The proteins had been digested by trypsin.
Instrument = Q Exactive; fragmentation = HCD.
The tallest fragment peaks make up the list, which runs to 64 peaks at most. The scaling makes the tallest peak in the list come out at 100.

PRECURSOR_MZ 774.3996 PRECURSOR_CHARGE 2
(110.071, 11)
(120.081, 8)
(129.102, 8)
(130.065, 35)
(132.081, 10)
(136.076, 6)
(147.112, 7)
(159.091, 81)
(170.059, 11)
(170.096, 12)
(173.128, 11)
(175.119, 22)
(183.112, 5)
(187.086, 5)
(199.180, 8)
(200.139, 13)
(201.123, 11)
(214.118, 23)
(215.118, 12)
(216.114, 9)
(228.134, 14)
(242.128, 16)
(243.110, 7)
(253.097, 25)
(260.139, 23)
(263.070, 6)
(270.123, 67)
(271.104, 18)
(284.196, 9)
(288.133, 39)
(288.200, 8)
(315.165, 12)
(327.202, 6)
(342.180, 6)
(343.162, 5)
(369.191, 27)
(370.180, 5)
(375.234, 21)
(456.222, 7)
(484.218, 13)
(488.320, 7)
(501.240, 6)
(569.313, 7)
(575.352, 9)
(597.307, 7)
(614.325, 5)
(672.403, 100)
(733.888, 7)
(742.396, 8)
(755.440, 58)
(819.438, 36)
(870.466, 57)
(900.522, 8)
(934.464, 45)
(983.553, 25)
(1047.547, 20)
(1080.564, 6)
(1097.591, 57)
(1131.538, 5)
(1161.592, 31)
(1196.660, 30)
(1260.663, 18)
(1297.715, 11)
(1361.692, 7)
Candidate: WTVNLDM(+15.99)PSLSLR, firm
Modified residues: oxidation on M7 | Elemental formula: C68H110N18O21S | Cleavages seen: 11 of 12 | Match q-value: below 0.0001 | Precursor neutral mass: 1546.785 Da
Labelled peaks: 175.119: y1 | 288.200: y2 | 375.234: y3 | 488.320: y4 | 575.352: y5 | 672.403: y6 | 819.438: y7 | 934.464: y8 | 1047.547: y9 | 1161.592: y10 | 1260.663: y11 | 288.133: b2 | 501.240: b4 | 614.325: b5 | 755.440: y7-CH4SO | 870.466: y8-CH4SO | 983.553: y9-CH4SO | 1097.591: y10-CH4SO | 1196.660: y11-CH4SO | 1297.715: y12-CH4SO | 270.123: b2-H2O | 369.191: b3-H2O | 484.218: b4-NH3 | 597.307: b5-NH3 | 260.139: a2 | 742.396: p-CH4SO++ | 173.128: TV-CO internal | 183.112: TV-H2O internal | 200.139: NL-CO internal | 201.123: TV internal | 214.118: VN internal | 228.134: NL internal | 263.070: DM(+15.99) internal | 315.165: TVN internal | 327.202: VNL internal | 343.162: NLD internal | 159.091: immonium W